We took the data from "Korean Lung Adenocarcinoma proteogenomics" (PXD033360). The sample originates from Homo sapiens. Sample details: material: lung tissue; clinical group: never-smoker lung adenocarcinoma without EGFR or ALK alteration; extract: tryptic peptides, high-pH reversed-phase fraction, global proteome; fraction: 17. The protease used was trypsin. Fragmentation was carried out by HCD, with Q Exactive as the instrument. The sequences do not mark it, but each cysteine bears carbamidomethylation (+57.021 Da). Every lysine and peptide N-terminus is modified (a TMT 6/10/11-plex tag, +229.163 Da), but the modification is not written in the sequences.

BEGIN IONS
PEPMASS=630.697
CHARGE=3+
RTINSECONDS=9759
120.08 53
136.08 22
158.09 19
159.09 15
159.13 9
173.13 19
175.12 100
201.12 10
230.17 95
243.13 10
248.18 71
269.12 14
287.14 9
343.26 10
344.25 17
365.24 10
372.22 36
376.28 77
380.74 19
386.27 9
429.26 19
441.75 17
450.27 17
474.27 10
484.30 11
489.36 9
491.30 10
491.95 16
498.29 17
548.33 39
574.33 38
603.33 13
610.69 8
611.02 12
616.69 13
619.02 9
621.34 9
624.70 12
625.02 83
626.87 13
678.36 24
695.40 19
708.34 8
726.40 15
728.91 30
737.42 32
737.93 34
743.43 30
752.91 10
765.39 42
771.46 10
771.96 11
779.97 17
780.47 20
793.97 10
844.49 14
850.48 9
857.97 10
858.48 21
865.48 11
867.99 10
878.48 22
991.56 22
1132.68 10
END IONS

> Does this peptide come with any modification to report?
The answer is no.

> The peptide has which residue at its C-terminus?
Residue: arginine (R).

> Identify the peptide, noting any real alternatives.
RELDRLLSGFGLER
Posterior probability: 0.99

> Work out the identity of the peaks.
175.12	y1
230.17	cleaved tag
625.02	precursor-NH3+++
120.08	imm. F
765.39	y7
574.33	y10++
372.22	b4++
737.93	b11++ isotope
737.42	b11++
743.43	b4
728.91	b11-NH3++
678.36	y6
991.56	y9
878.48	y8
858.48	b13++
173.13	LS-CO internal
158.09	y1-NH3
441.75	b5-NH3++
498.29	b2-NH3
450.27	b5++
726.40	b4-NH3
603.33	y5-H2O
626.87	b9-NH3++
624.70	precursor-H2O+++
474.27	y4
752.91	y13++
243.13	EL internal
793.97	b12++
201.12	LS internal
386.27	b1
287.14	y2-NH3
621.34	y5